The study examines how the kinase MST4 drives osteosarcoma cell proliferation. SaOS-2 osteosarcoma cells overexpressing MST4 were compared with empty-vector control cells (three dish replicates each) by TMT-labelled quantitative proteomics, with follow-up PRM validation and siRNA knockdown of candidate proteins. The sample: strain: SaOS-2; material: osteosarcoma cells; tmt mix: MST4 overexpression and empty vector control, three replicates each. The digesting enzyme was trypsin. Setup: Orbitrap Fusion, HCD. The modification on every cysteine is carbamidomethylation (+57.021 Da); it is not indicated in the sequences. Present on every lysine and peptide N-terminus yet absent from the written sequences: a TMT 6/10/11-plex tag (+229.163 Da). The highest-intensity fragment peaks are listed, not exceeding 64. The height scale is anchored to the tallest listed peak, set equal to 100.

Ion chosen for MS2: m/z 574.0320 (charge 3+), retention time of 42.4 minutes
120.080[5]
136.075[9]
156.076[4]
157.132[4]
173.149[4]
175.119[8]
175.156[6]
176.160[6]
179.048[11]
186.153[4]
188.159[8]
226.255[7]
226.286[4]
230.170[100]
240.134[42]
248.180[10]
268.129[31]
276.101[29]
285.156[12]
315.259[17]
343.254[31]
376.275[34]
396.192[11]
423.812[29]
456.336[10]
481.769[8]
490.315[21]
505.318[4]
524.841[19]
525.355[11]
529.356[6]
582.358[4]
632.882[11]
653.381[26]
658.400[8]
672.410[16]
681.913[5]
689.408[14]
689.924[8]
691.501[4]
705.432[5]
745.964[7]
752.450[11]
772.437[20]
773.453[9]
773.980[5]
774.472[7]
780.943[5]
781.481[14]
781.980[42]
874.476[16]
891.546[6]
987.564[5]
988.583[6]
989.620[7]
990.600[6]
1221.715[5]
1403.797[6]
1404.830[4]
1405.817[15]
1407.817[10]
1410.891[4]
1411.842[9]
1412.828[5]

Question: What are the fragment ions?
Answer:
376.275  y1
423.812  y3++
524.841  y5++
582.358  y6++
632.882  y7++
689.408  y8++
343.254  b1
456.336  b2
672.410  b4
874.476  b6
987.564  b7
315.259  a1
230.170  tag ion

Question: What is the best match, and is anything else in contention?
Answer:
1) LLTDSDLKK [99%]